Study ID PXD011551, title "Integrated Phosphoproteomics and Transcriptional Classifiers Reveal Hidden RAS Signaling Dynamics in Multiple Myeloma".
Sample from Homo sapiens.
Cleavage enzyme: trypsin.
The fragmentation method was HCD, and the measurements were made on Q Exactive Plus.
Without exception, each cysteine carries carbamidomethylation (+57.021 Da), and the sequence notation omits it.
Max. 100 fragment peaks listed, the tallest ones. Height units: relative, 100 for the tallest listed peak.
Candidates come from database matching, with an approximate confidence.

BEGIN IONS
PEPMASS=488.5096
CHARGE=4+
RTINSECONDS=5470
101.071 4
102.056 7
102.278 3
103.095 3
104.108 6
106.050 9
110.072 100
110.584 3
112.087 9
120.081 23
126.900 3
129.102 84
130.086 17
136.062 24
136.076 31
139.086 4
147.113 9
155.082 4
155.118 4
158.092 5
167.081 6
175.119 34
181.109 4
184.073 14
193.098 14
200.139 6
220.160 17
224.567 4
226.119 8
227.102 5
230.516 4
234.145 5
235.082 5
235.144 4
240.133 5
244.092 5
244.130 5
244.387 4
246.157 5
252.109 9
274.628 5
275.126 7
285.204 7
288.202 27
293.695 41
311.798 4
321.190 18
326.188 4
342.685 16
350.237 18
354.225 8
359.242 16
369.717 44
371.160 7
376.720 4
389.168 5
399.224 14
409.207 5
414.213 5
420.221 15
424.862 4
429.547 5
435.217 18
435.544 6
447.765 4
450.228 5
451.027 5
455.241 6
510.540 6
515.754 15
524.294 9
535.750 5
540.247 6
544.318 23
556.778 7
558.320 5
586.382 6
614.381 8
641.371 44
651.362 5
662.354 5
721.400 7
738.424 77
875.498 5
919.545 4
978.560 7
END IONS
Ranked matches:
1. RKS(ph)LFINHHPPGQIAR, probability 99%
Mods: phosphorylation on S3
Calculated mass: 1950.0101 Da
Bond coverage: 8 of 15
Protein match: Cyclin-Y (CCNY, Q8ND76)
Protein positions: 81-96
Taxon: Homo sapiens
Precursor neutral mass: 1950.009 Da
Stretches of unproven order: R1-K2, S3-H8, G12-Q13
Ions assigned:
101.071: imm Q
110.072: imm H
112.087: imm R-NH3
120.081: imm F
155.082: PG internal
158.092: y1-NH3
175.119: y1
246.157: y2
252.109: NH internal
274.628: b4-NH3^2
275.126: HH internal
285.204: b2
321.190: y6^2
354.225: b3-H3PO4
359.242: y3
369.717: y7^2
389.168: NHH internal
544.318: y5
558.320: b9-H3PO4^2
614.381: b5-H3PO4
641.371: y6
721.400: y7-NH3
738.424: y7
875.498: y8
978.560: b8-H3PO4